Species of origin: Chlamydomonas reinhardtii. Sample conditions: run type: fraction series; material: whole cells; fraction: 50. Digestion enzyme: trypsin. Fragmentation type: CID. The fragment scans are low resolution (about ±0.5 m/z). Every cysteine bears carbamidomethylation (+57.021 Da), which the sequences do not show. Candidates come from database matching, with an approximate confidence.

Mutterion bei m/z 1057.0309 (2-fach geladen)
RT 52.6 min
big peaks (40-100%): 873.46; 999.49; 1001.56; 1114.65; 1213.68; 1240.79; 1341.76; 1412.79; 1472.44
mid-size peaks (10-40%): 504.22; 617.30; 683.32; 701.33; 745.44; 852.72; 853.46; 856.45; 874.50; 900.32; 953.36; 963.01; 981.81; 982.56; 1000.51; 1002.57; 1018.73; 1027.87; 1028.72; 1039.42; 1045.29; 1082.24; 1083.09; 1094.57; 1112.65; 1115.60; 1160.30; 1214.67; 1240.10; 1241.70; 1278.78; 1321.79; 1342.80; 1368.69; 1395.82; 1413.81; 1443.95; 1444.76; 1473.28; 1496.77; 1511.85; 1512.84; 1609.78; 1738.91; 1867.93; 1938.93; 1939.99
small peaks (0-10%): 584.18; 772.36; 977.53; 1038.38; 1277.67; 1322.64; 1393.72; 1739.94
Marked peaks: y4 = 504.22 | y5 +L = 617.30 | y6 +Q = 745.44 | y7 +Q = 873.46 | y8 +Q = 1001.56 | y9 +L = 1114.65 | y10 +V = 1213.68 | y11 +Q = 1341.76 | y12 +A = 1412.79 | y13 +V = 1511.85 | b8 = 701.33 | b9 +A = 772.36 | b10 +Q = 900.32 | b11 +V = 999.49 | b12 +L = 1112.65 | b13 +Q = 1240.79 | b14 +Q = 1368.69 | b15 +Q = 1496.77 | b16 +L = 1609.78 | b17 +E = 1738.91 | b18 +E = 1867.93 | b19 +A = 1938.93 | y7-NH3 = 856.45 | b7-H2O = 584.18 | b8-H2O = 683.32 | b11-NH3 = 982.56 | b12-H2O = 1094.57 | y7+i = 874.50 | b11+i = 1000.51 | y8+i = 1002.57 | y9+i = 1115.60 | y10+i = 1214.67 | b13+i = 1241.70 | y11+i = 1342.80 | y12+i = 1413.81 | y13+i = 1512.84 | b17+i = 1739.94 | b19+i = 1939.99
Call: ASEAGGEVAQVLQQQLEEAR (99%)
Mods: none
Formula: C87H145N27O34
Monoisotopic mass: 2112.0447 Da
Matched intensity: 67%
Cleavages seen: 13 of 19
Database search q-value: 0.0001
Source protein: Methyl-accepting transducer domain-containing protein (CHLRE_12g560450v5, A0A2K3D5H8)
Species: Chlamydomonas reinhardtii
Neutral mass: 2112.047 Da